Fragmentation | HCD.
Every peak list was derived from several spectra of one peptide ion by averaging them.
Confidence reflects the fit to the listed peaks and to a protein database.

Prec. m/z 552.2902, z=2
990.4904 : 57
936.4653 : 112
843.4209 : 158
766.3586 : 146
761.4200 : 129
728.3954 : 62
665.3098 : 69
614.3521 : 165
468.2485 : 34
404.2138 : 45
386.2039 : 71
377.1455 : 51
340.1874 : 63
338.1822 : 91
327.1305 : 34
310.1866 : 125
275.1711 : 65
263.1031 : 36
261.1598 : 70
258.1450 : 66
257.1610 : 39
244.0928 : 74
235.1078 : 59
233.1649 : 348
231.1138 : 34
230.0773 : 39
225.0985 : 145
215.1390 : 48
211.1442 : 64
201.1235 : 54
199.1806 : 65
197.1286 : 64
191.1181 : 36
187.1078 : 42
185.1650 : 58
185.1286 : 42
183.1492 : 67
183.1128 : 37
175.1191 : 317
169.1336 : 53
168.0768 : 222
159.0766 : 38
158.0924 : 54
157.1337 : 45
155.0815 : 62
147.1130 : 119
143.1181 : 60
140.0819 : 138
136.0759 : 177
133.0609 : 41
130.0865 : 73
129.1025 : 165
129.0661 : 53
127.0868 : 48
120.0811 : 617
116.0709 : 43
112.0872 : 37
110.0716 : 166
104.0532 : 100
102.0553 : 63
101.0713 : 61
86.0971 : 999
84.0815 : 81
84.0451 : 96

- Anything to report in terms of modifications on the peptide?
  None.

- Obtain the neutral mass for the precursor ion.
  Applying (m/z − 1.00728) × 2 yields 1102.566 Da.

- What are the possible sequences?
  LFDNPLEQK
Confidence: 99%

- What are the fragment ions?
  86.10 is Imm-L/I, 120.08 is Imm-F, 233.16 is a(2), 129.10 is y(1)-H2O, 614.35 is y(5), 843.42 is y(7), 147.11 is y(1), 84.05 is Imm-E-H2O, 84.08 is Imm-K-NH3, 130.09 is y(1)-NH3, 386.20 is y(3)-H2O, 261.16 is b(2), 183.15 is int. PL-CO, 258.15 is y(2)-NH3, 275.17 is y(2), 211.14 is int. PL, 340.19 is int. PLE, 102.06 is Imm-E, 728.40 is y(6), 101.07 is Imm-Q, 235.11 is int. FD-CO, 990.49 is y(8), 377.15 is int. FDN, 404.21 is y(3), 257.16 is y(2)-H2O, 230.08 is int. DN, 263.10 is int. FD, 327.13 is int. DNP, 468.25 is int. PLEQ

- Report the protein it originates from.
  ATP-dependent RNA helicase HrpA (hrpA, P43329), residues 1055 to 1063.

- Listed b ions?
  b2.

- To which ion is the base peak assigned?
  The peak at m/z 86.0971 is Imm-L/I: the immonium ion of leucine or isoleucine.